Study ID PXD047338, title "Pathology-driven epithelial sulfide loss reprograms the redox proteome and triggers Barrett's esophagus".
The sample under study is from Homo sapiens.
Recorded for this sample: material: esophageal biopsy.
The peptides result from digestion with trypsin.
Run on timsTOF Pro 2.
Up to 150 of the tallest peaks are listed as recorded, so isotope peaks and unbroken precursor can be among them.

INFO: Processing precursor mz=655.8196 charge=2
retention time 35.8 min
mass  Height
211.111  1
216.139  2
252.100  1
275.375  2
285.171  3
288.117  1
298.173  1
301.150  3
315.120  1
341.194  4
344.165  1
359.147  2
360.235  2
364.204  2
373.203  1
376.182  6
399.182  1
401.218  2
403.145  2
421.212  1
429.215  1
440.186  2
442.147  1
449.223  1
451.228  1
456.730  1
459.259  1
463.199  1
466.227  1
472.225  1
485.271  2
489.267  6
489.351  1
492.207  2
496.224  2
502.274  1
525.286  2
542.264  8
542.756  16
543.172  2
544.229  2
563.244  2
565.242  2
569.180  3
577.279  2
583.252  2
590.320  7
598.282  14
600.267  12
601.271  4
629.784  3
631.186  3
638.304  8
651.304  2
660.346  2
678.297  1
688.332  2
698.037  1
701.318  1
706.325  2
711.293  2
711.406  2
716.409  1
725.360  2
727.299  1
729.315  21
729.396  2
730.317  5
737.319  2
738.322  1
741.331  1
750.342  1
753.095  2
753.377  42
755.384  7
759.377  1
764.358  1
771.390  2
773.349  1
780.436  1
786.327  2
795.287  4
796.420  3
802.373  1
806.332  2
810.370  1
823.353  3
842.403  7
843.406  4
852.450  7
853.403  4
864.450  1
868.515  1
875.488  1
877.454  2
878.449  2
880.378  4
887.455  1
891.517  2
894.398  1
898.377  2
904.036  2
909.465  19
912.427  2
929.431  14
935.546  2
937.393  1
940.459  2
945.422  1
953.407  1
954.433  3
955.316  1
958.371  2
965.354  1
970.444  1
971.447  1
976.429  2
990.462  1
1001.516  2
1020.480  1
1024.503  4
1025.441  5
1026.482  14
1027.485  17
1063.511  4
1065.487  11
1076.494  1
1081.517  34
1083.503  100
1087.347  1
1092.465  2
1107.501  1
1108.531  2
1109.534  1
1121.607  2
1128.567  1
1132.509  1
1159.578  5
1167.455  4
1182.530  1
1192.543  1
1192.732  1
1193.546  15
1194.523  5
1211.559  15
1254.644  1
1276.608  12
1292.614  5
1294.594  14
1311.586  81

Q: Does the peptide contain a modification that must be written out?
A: No reportable modification.

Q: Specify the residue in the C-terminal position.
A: Lysine [K].

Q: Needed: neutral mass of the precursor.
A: By the relation M = (m/z − 1.00728) × 2, M is 1309.625 Da.

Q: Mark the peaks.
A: y(3) +HGK at 341.194, y(6) +SGD at 600.267, y(7) +E at 729.315, y(8) +L at 842.403, y(9) +S at 929.431, y(10) +P at 1026.482, y(11) +G at 1083.503, y(11)++ at 542.264, y(12) +Q at 1211.559, b(10) at 970.444, b(11) +H at 1107.501, y(5)-NH3 at 496.224, y(6)-NH3 at 583.252, y(7)-H2O at 711.293, y(11)-H2O at 1065.487, y(12)-H2O at 1193.546, y(12)-NH3 at 1194.523, b(2)-NH3 at 211.111, b(4)-H2O at 364.204, b(5)-H2O at 451.228, b(10)-NH3 at 953.407, int(PSL) at 298.173, y(6) isotope at 601.271, y(7) isotope at 730.317, y(8) isotope at 843.406, b(10) isotope at 971.447, y(10) isotope at 1027.485

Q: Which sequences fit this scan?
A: VQGPSLESGDHGK 99%

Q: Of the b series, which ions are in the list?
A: b10 and b11.

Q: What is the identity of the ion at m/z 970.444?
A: The m/z 970.444 peak is b(10), meaning the first 10 residues (VQGPSLESGD), charge 1+.